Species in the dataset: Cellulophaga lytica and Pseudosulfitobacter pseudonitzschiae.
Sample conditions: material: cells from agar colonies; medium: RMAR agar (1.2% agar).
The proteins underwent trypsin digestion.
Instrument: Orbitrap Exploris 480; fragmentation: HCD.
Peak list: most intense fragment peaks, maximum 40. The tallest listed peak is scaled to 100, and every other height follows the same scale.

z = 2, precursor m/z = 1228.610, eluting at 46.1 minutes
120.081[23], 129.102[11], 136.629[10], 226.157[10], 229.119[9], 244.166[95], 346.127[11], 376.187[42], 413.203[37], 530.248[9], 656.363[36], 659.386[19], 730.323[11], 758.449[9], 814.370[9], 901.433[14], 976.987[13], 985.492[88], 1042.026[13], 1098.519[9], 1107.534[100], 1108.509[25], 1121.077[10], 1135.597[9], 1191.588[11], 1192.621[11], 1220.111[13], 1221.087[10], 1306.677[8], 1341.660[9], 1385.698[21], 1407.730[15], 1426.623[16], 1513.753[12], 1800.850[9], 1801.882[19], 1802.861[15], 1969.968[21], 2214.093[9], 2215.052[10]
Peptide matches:
1. TDELAAETIKHMMSELPSLDPK: toss-up, 60%
2. anything else: toss-up, 40%
Measured neutral mass: 2455.205 Da
Explained peaks:
  129.102 y1-H2O
  226.157 y2-H2O
  244.166 y2
  346.127 b3
  413.203 internal-PSLD
  530.248 b5
  656.363 y6
  730.323 b7
  1098.519 b20-NH3++
  1191.588 b11-H2O
  1800.850 b16